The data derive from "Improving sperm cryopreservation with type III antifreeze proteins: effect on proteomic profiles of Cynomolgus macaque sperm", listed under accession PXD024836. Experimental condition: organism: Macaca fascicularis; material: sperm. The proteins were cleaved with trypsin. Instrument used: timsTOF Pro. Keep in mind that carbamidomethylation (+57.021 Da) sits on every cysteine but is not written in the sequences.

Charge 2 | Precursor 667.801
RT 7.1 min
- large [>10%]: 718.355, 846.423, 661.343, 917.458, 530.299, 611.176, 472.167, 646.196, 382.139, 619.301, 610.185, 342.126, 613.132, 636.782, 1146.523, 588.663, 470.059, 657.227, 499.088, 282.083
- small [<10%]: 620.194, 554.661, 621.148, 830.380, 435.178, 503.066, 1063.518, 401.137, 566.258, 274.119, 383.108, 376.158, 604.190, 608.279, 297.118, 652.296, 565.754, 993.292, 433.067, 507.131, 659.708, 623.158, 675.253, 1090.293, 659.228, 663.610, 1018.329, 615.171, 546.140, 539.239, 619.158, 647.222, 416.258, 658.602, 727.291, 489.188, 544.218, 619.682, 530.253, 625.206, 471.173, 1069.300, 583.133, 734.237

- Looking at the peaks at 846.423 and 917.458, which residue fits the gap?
  The residue mass of alanine (A) is 71.037, which matches the gap of 71.035.

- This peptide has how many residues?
  Its length is 14 residues.

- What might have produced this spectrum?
  TSGGDAQGMNAAVR, probability 0.99

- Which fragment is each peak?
  416.258 = y4, 471.173 = b6-H2O, 489.188 = b6, 530.299 = y5, 608.279 = y13-H2O^2, 661.343 = y6, 718.355 = y7, 846.423 = y8, 917.458 = y9, 1146.523 = y12

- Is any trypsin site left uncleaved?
  None were missed.

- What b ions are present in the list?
  b6.

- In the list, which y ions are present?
  y4, y5, y6, y7, y8, y9 and y12.